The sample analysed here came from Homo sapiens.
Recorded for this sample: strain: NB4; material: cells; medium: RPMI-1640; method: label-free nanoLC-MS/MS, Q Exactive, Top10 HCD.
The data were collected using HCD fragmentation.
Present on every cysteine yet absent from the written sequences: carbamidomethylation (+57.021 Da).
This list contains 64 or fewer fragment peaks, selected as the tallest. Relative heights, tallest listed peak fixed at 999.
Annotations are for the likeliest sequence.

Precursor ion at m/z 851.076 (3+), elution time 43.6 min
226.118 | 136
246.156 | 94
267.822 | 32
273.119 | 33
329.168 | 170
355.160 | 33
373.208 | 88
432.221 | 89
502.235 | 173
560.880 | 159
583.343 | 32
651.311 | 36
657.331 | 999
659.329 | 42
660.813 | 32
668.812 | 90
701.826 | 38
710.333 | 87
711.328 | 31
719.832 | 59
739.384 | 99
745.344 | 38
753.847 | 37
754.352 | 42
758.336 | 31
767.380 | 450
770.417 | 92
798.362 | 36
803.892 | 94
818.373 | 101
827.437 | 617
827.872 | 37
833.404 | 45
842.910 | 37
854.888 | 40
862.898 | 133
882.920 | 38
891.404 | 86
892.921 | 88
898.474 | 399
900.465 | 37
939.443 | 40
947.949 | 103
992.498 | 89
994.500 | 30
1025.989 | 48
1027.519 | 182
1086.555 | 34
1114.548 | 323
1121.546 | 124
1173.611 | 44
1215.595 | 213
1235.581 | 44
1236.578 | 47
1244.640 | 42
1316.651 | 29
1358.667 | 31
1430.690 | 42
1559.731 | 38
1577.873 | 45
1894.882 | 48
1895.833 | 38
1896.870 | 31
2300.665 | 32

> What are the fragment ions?
246.156 [y2]; 432.221 [y4]; 657.331 [y6]; 329.168 [y6^2]; 770.417 [y7]; 827.437 [y8]; 898.474 [y9]; 1027.519 [y10]; 1114.548 [y11]; 1215.595 [y12]; 1316.651 [y13]; 1430.690 [y14]; 1559.731 [y15]; 892.921 [y17^2]; 502.235 [b6]; 767.380 [b9]; 992.498 [b11]; 1121.546 [b12]; 1235.581 [b13]; 668.812 [b14^2]; 862.898 [b18^2]; 891.404 [b19^2]; 1894.882 [b20]; 947.949 [b20^2]; 710.333 [b15-H2O^2]; 753.847 [b16-H2O^2]; 754.352 [b16-NH3^2]; 818.373 [b17-H2O^2]; 939.443 [b20-NH3^2]; 739.384 [a9]; 226.118 [int. PQ]; 355.160 [int. PQE]; 1236.578 [b13 isotope]

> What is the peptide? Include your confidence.
* GGGSSRPPAPQENTTSEAGLPQGEAR, 99%
Probably mixed in: NSAANASATTTEPLPEK/2 at m/z 851.42, with 273.119 [b3]; 373.208 [y3]; 583.343 [y5]; 1244.640 [y12]